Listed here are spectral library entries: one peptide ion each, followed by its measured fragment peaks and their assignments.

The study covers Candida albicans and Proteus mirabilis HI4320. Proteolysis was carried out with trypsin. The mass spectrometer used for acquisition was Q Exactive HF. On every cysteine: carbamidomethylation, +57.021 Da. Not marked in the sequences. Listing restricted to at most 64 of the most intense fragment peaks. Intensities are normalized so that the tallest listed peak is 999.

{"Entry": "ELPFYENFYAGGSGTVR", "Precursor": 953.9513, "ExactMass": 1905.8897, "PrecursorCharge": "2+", "mass_to_charge": [120.081, 125.234, 129.102, 130.085, 136.075, 146.132, 158.092, 167.081, 171.112, 173.128, 175.119, 181.098, 185.718, 197.128, 215.138, 217.133, 218.481, 234.124, 243.133, 245.128, 262.155, 283.144, 284.160, 292.130, 293.113, 302.819, 311.140, 322.176, 325.117, 407.154, 408.194, 417.173, 425.181, 432.256, 442.325, 469.243, 509.225, 512.239, 537.235, 606.254, 633.331, 651.269, 704.366, 706.357, 798.347, 819.391, 867.429, 891.421, 961.447, 1014.501, 1128.547, 1239.546, 1240.545, 1257.578, 1420.637, 1421.641, 1567.718, 1568.710, 1665.765], "height": [316, 59, 150, 49, 351, 59, 76, 89, 59, 58, 398, 99, 51, 121, 391, 999, 84, 83, 146, 699, 74, 134, 57, 50, 149, 112, 89, 95, 61, 100, 256, 52, 54, 75, 49, 74, 53, 60, 273, 102, 450, 54, 600, 56, 75, 187, 750, 65, 63, 262, 421, 71, 81, 279, 188, 218, 69, 97, 73], "assignment": ["imm. F", "", "", "", "imm. Y", "", "y1-NH3", "", "", "", "y1", "", "", "", "a2", "int(PF-CO)", "", "", "b2", "int(PF)", "", "int(FY-CO)", "", "int(YAG)", "int(YE)", "", "int(FY)", "b3-H2O", "", "int(YEN)", "int(PFY)", "", "int(NFY)", "y4", "", "b4-H2O", "", "", "int(PFYE)", "", "y7", "", "y8", "", "int(PFYENF)", "", "y9", "", "", "y10", "y11", "", "y12-NH3", "y12", "y13", "y13 isotope", "y14", "y14 isotope", ""]}
Certainty: high

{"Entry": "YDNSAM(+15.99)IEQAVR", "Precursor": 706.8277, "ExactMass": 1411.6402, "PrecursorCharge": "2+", "mass_to_charge": [120.081, 129.066, 129.103, 130.088, 136.076, 147.113, 157.062, 157.108, 157.133, 158.092, 170.094, 175.119, 185.166, 186.087, 196.145, 197.128, 202.082, 203.103, 214.154, 215.161, 216.096, 216.399, 218.096, 226.120, 230.076, 231.097, 241.112, 242.149, 251.104, 255.109, 255.146, 272.171, 277.122, 279.098, 306.114, 343.203, 345.222, 360.142, 473.284, 477.238, 576.306, 602.325, 689.387, 714.342, 715.406, 756.365, 798.444, 862.443, 869.475, 933.490, 957.521, 1070.552, 1171.549], "height": [150, 127, 270, 101, 999, 158, 94, 110, 136, 124, 89, 703, 119, 76, 184, 221, 116, 266, 163, 99, 85, 243, 97, 168, 92, 167, 81, 77, 204, 109, 149, 146, 97, 249, 89, 81, 101, 119, 190, 189, 186, 214, 139, 162, 330, 107, 357, 119, 356, 107, 108, 117, 185], "assignment": ["", "", "", "", "imm. Y", "", "", "y1-H2O", "", "y1-NH3", "", "y1", "", "", "", "", "", "", "", "", "", "", "", "", "", "", "", "", "a2", "", "", "", "", "b2", "int(SAM(+15.99))", "", "y3", "", "y4", "", "", "y5", "", "", "y6", "", "y7-CH4SO", "y7", "", "y8", "", "y10-CH4SO", ""]}
Certainty: high